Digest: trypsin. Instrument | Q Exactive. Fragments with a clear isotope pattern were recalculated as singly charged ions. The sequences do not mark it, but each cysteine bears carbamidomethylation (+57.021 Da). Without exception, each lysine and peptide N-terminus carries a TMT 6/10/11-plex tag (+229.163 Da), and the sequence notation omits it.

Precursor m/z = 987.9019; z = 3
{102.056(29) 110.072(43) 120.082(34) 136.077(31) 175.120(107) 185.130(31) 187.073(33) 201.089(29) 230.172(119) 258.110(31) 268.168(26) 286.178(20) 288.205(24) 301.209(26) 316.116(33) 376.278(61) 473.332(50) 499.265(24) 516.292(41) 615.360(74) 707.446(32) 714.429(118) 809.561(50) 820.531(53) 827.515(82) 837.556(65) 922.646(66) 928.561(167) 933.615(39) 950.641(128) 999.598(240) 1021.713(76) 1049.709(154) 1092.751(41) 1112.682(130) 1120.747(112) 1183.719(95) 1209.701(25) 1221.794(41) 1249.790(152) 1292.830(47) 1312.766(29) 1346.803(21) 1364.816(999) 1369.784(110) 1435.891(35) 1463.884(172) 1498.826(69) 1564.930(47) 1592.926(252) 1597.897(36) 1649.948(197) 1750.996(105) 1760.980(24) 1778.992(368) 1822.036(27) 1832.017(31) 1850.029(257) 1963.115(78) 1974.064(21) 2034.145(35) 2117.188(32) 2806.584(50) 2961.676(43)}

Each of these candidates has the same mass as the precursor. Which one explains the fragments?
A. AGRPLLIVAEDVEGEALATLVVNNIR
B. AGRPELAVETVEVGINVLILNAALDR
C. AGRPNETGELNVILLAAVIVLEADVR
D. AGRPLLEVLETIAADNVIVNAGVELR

The answer is A, AGRPLLIVAEDVEGEALATLVVNNIR.

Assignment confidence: 99%
Explained peaks: 102.056 imm(E), 175.120 y1, 185.130 int(AL), 187.073 int(EG), 201.089 int(AE), 230.172 intact tag, 258.110 int(GEA), 268.168 int(LAT-H2O), 286.178 int(LAT), 288.205 y2, 301.209 b1, 316.116 int(AED), 499.265 y4-NH3, 516.292 y4, 615.360 y5, 707.446 b5-NH3, 714.429 y6, 809.561 a6, 820.531 b6-NH3, 827.515 y7, 837.556 b6, 922.646 a7, 928.561 y8, 933.615 b7-NH3, 950.641 b7, 999.598 y9, 1021.713 a8, 1049.709 b8, 1092.751 a9, 1112.682 y10, 1120.747 b9, 1183.719 y11, 1221.794 a10, 1249.790 b10, 1312.766 y12, 1346.803 b11-H2O, 1364.816 b11, 1369.784 y13, 1435.891 a12, 1463.884 b12, 1498.826 y14, 1564.930 a13, 1592.926 b13, 1597.897 y15, 1649.948 b14, 1750.996 a15, 1760.980 b15-H2O, 1778.992 b15, 1822.036 a16, 1832.017 b16-H2O, 1850.029 b16, 1963.115 b17, 2034.145 b18, 2117.188 b19-H2O